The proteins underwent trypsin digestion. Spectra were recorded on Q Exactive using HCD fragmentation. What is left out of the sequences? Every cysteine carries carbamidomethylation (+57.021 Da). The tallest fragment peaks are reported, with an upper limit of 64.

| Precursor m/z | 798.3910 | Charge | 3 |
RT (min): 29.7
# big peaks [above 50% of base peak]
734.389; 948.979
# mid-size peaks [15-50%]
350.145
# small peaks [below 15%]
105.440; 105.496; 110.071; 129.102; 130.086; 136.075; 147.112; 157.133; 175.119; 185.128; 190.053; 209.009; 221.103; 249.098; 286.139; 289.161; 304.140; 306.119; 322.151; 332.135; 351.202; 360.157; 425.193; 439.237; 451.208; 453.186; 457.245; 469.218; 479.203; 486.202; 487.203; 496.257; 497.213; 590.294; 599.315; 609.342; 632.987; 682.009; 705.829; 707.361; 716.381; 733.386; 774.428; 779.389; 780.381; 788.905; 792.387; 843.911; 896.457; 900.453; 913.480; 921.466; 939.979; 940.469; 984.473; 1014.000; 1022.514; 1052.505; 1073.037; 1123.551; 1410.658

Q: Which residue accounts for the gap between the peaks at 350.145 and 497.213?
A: The step is 147.068; phenylalanine (F) has residue mass 147.068 and matches it.

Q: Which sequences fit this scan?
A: [Gln->pyro-Glu]-QHTFPLESYKHEPERLENR - 0.99

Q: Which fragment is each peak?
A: 948.979 = y15++, 350.145 = b3, 249.098 = b2, 1022.514 = y16++, 1073.037 = y17++, 332.135 = b3-H2O, 779.389 = y12++, 940.469 = y15-NH3++, 843.911 = y13++, 792.387 = precursor-H2O+++, 479.203 = b4-H2O, 497.213 = b4, 469.218 = a4, 900.453 = y14++, 289.161 = y2, 221.103 = a2, 939.979 = y15-H2O++, 457.245 = y7++, 175.119 = y1, 110.071 = Imm-H, 913.480 = y7, 590.294 = y9++, 1014.000 = y16-NH3++, 682.009 = y16+++, 136.075 = Imm-Y, 896.457 = y7-NH3, 322.151 = a3